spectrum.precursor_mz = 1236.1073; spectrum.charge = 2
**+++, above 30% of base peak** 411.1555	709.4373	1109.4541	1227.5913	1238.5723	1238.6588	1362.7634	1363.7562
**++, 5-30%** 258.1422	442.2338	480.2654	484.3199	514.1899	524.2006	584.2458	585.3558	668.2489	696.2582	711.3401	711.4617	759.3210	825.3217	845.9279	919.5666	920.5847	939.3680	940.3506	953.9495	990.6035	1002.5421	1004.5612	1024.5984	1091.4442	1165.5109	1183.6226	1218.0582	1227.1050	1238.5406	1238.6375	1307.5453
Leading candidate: C[+71.0371]DSTAFGADGLPTC[+71.0371]APLPQPVLR - 0.90
Modifications: propionamide on C1 and propionamide on C14 | Formula: C107H171N29O34S2 | Mass error: +0.6 ppm | Bond coverage: 7 of 22 | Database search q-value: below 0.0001 | Species: Homo sapiens | Neutral mass: 2470.200 Da | Order taken from the database: C1-F6, G7-L11, P12-T13, P16-L17, P18-Q19, P20-R23
Fragment matches:
484.3199 y4
709.4373 y6
919.5666 y8
990.6035 y9
1362.7634 y12
696.2582 b6
1109.4541 b11
1307.5453 b13
1091.4442 b11-H2O
1227.1050 precursor-H2O^2
1227.5913 precursor-NH3^2

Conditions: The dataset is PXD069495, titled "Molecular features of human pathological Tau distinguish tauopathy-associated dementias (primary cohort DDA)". In terms of species, the sample is from Homo sapiens. Recorded for this sample: material: cerebral cortex; clinical group: chronic traumatic encephalopathy; extract: sarkosyl-insoluble fraction. Digestion of the proteins employed trypsin. Note that the instrument was timsTOF Pro.